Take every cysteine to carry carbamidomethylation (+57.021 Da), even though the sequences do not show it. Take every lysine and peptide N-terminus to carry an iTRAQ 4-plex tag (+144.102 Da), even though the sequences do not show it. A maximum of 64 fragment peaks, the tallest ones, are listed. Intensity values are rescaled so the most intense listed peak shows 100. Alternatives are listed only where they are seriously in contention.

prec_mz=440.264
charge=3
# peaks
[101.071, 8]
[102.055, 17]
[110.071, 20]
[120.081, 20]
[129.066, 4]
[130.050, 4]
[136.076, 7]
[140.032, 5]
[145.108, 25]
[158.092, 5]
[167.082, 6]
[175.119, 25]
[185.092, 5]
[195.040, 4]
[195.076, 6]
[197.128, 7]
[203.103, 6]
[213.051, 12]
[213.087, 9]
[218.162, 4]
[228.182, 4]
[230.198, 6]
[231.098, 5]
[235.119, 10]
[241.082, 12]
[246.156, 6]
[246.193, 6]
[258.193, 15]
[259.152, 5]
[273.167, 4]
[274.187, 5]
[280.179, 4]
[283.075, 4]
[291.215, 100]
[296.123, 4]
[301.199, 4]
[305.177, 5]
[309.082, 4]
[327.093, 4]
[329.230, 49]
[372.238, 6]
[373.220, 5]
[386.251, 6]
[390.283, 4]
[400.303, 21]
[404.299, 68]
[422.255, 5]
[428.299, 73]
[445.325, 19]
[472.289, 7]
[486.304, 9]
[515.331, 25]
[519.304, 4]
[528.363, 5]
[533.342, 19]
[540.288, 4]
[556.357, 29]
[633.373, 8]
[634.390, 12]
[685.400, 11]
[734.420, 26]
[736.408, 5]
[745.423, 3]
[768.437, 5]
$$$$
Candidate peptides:
- LAVQETELK [0.99]
Elemental formula: C53[13C]6H103N13[15N]2O18 | Theoretical neutral mass: 1317.7748 Da | Explained intensity: 62% | Backbone bonds with an ion: 8 of 8 | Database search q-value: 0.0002 | Organism: Mus musculus | Neutral mass: 1317.770 Da
Peak identities:
* 101.07 = imm(Q)
* 102.06 = imm(E)
* 145.11 = intact tag
* 203.10 = ET-28 internal
* 213.09 = ET-18 internal
* 230.20 = a1
* 231.10 = ET internal
* 258.19 = b1
* 274.19 = y1-17
* 291.22 = y1
* 329.23 = b2
* 400.30 = a3
* 404.30 = y2
* 428.30 = b3
* 515.33 = y3-18
* 528.36 = a4
* 533.34 = y3
* 556.36 = b4
* 634.39 = y4
* 685.40 = b5
* 745.42 = y5-18
* 768.44 = b6-18

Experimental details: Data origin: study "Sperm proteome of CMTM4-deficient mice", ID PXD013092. Taxonomy: Mus musculus. The proteins underwent trypsin digestion. Instrument used: Q Exactive.